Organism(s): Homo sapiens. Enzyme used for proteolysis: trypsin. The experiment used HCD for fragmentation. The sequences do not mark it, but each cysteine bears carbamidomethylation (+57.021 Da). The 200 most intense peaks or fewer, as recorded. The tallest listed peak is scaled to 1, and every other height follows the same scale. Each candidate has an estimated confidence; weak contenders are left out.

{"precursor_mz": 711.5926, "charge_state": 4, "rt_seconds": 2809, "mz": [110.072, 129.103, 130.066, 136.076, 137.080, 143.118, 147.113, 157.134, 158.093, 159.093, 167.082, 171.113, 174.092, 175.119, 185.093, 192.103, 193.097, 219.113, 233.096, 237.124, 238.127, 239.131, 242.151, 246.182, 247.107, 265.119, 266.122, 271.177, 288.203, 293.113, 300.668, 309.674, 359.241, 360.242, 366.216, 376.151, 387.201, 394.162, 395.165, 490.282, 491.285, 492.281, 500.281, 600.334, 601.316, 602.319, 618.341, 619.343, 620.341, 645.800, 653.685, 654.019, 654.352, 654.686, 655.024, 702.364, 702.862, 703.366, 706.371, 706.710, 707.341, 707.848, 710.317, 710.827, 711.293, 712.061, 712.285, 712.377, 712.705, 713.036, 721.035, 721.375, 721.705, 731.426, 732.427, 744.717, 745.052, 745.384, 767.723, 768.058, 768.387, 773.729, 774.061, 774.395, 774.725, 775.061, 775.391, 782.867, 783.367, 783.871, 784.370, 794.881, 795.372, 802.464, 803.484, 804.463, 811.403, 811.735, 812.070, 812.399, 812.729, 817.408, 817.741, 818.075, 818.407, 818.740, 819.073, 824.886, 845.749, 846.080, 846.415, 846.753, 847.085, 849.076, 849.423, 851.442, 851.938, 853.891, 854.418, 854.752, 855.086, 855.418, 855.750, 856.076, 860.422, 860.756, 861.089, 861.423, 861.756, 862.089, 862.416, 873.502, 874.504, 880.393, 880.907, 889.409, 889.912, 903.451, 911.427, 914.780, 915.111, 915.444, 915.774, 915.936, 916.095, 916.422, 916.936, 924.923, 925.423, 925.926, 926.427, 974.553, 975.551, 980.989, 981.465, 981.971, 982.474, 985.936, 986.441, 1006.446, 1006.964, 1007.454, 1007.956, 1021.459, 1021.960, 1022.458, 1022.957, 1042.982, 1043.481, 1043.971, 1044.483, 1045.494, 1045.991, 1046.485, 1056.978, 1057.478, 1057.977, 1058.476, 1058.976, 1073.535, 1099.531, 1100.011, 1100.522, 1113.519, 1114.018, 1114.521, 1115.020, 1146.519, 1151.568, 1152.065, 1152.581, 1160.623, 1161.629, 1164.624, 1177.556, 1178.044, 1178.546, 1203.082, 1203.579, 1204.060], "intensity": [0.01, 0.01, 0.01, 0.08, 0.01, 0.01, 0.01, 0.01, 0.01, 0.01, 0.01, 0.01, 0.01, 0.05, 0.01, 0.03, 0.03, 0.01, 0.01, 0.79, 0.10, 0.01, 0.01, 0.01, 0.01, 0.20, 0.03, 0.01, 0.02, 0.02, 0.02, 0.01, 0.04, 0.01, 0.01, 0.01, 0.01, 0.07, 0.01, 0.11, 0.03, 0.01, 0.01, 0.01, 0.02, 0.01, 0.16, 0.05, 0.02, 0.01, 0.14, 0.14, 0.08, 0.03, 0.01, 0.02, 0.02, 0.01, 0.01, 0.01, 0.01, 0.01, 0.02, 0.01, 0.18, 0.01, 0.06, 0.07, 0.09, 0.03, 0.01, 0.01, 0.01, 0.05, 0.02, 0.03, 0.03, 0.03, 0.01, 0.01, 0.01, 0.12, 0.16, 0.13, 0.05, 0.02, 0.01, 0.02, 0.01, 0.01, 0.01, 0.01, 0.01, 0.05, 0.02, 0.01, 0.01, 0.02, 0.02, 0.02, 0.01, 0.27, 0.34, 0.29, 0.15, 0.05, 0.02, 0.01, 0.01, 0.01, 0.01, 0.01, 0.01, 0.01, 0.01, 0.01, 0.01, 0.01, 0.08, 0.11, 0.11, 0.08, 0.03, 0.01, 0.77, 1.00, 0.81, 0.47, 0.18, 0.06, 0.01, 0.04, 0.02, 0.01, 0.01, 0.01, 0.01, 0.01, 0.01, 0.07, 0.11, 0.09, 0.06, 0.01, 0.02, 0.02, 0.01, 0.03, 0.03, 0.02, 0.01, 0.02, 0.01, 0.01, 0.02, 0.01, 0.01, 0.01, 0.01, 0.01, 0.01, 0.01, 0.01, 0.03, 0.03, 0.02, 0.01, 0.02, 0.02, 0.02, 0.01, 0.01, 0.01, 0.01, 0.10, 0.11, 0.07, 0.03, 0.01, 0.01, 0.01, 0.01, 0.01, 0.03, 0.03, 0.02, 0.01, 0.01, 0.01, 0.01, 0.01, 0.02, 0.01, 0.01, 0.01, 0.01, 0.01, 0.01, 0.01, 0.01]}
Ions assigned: Y immonium (136.076) | Y immonium isotope (137.080) | y1-NH3 (158.093) | W immonium (159.093) | y1 (175.119) | a2 (237.124) | a2 isotope (238.127) | a2 2nd isotope (239.131) | internal IQ (242.151) | b2-H2O (247.107) | b2 (265.119) | b2 isotope (266.122) | y2-NH3 (271.177) | y2 (288.203) | internal YE (293.113) | y5++ (309.674) | y3 (359.241) | y3 isotope (360.242) | y6++ (366.216) | b3-H2O (376.151) | b3 (394.162) | b3 isotope (395.165) | y4 (490.282) | y4 isotope (491.285) | y5-NH3 (601.316) | y5-NH3 isotope (602.319) | y5 (618.341) | y5 isotope (619.343) | y5 2nd isotope (620.341) | y16+++ (653.685) | y16+++ isotope (654.019) | y16+++ 2nd isotope (654.352) | y16+++ 3rd isotope (654.686) | prec-NH3++++ (707.341) | y18+++ (721.035) | y18+++ isotope (721.375) | y18+++ 2nd isotope (721.705) | y6 (731.426) | y6 isotope (732.427) | y19+++ (744.717) | y19+++ isotope (745.052) | y19+++ 2nd isotope (745.384) | y20+++ (773.729) | y20+++ isotope (774.061) | y20+++ 2nd isotope (774.395) | y20+++ 3rd isotope (774.725) | y7 (802.464) | y21+++ (817.408) | y21+++ isotope (817.741) | y21+++ 2nd isotope (818.075) | y21+++ 3rd isotope (818.407) | y14++ (851.442) | y14++ isotope (851.938) | y22+++ (860.422) | y22+++ isotope (860.756) | y22+++ 2nd isotope (861.089) | y22+++ 3rd isotope (861.423) | y8 (873.502) | y8 isotope (874.504) | y23+++ (914.780) | y23+++ isotope (915.111) | y23+++ 2nd isotope (915.444) | y23+++ 3rd isotope (915.774) | y9 (974.553) | y9 isotope (975.551) | b16++ (985.936) | b16++ isotope (986.441) | b17++ (1021.459) | b17++ isotope (1021.960) | b17++ 2nd isotope (1022.458) | b17++ 3rd isotope (1022.957) | b18++ (1056.978) | b18++ isotope (1057.478) | b18++ 2nd isotope (1057.977) | b18++ 3rd isotope (1058.476) | b19++ (1113.519) | b19++ isotope (1114.018) | b19++ 2nd isotope (1114.521) | b19++ 3rd isotope (1115.020) | y20-NH3++ (1151.568) | y20-NH3++ isotope (1152.065) | y10 (1160.623) | y10 isotope (1161.629) | b20++ (1177.556)
Assignment: TYEMSASDTRQRQEWTAAIQMAIR, 99%
Elemental formula: C119H191N37O40S2
Monoisotopic mass: 2842.3490 Da
Species: Homo sapiens
Observed mass: 2842.341 Da
Stretches of unproven order: S7-D8, T9-R10, Q11-E14